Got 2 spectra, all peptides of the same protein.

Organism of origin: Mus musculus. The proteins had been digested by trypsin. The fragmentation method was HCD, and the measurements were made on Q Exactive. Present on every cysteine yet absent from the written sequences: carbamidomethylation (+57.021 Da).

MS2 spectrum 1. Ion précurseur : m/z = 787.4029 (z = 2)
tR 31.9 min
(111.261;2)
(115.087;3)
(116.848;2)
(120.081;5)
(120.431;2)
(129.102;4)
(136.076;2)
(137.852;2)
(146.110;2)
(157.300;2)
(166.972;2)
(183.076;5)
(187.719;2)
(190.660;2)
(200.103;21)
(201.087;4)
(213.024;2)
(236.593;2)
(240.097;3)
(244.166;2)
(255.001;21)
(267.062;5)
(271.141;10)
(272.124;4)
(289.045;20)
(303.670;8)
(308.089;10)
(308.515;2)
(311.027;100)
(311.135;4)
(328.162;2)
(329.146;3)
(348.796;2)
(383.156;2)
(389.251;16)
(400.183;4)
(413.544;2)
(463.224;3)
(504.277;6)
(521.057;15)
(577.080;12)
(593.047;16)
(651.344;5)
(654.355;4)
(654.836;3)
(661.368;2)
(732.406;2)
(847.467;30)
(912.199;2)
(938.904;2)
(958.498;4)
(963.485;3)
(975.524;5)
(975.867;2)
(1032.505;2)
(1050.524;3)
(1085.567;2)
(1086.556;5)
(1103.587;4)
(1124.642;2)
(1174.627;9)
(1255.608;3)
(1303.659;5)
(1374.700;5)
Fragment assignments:
- 120.081: Imm-F
- 183.076: b2-NH3
- 200.103: b2
- 271.141: b3
- 272.124: internal AEA
- 311.135: internal QAE-H2O
- 328.162: internal AQQ
- 329.146: internal QAE
- 383.156: b4-NH3
- 389.251: y3
- 400.183: b4
- 504.277: y4
- 651.344: y5
- 732.406: y6-H2O
- 847.467: y7
- 958.498: y8-NH3
- 975.524: y8
- 1085.567: y9-H2O
- 1086.556: y9-NH3
- 1103.587: y9
- 1174.627: y10
- 1303.659: y11
- 1374.700: y12
Putative IDs: {"AQAEAQQPVFN(deam)TLR": 0.99}

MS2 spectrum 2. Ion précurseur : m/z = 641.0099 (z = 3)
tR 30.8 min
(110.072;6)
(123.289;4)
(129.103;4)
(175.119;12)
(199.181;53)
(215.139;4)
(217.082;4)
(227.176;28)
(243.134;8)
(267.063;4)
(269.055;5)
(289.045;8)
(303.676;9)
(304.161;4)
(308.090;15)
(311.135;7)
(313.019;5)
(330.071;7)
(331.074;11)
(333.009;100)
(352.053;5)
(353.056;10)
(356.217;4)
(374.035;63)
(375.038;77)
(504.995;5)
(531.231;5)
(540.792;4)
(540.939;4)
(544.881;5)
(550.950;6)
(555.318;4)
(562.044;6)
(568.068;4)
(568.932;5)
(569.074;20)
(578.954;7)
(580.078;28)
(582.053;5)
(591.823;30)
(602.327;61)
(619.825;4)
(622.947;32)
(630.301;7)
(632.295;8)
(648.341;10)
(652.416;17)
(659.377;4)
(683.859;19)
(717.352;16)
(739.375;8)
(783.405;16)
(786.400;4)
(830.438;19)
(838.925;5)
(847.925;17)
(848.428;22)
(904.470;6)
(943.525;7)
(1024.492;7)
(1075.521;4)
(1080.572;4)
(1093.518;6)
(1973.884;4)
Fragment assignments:
- 110.072: Imm-H
- 175.119: y1
- 199.181: a2
- 227.176: b2
- 356.217: b3
- 540.792: y10++
- 555.318: b5
- 602.327: y6
- 619.825: y12++
- 648.341: y13++
- 683.859: y14++
- 717.352: y7
- 739.375: y15-NH3++
- 783.405: y16++
- 786.400: b16-NH3++
- 830.438: y8
- 838.925: y17-H2O++
- 847.925: y17++
- 848.428: y17++ iso1
- 904.470: y18++
- 943.525: y9
- 1080.572: y10
Putative IDs: {"LLEAQAGTGHIIDPATSAR": 0.99}

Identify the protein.
Plectin (Plec, Q9QXS1).